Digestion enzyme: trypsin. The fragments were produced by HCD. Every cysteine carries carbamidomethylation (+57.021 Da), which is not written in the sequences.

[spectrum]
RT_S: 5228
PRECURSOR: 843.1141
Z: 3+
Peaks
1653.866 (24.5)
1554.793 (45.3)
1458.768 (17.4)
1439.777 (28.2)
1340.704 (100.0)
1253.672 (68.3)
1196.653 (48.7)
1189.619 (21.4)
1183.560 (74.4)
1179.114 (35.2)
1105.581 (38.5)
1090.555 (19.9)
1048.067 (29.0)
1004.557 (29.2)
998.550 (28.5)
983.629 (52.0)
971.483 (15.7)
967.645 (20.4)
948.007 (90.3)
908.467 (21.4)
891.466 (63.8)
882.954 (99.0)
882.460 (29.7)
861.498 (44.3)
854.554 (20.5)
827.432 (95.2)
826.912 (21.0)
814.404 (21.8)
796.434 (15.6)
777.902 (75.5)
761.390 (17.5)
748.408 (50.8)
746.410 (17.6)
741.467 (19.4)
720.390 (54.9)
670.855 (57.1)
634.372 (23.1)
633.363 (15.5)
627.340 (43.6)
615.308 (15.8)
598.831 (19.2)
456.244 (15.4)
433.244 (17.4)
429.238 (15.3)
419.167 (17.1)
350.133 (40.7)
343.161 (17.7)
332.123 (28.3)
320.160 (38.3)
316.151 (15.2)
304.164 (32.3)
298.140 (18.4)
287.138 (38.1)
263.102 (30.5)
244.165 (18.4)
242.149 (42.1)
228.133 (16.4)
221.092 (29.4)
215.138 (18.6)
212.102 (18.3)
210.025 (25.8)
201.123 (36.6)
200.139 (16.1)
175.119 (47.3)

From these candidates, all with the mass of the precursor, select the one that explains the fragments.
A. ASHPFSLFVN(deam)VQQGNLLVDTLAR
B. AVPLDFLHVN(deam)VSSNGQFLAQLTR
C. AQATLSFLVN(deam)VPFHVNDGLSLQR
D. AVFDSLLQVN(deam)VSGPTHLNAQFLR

Select D (AVFDSLLQVN(deam)VSGPTHLNAQFLR). Series b and y, matched ions: 2 for A, 2 for B, 1 for C and 23 for D.

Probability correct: 99%
Peak labels: y1 (175.12) | int(QV-CO) (200.14) | int(SL) (201.12) | int(QV) (228.13) | int(LQ) (242.15) | int(FD) (263.10) | int(DSL-H2O) (298.14) | int(DSL) (316.15) | int(FDS-H2O) (332.12) | int(QVN(deam)) (343.16) | int(FDS) (350.13) | int(LQVN(deam)) (456.24) | y10²⁺ (598.83) | b6-H2O (615.31) | y11²⁺ (627.34) | y12²⁺ (670.86) | y13²⁺ (720.39) | b7 (746.41) | y6 (748.41) | y14²⁺ (777.90) | y15²⁺ (827.43) | y7 (861.50) | y16-H2O²⁺ (882.46) | y16-NH3²⁺ (882.95) | y16²⁺ (891.47) | y17²⁺ (948.01) | y8 (998.55) | y18²⁺ (1004.56) | y19²⁺ (1048.07) | y20²⁺ (1105.58) | y21²⁺ (1179.11) | y10 (1196.65) | y11 (1253.67) | y12 (1340.70) | y13 (1439.78) | y14 (1554.79) | y15 (1653.87)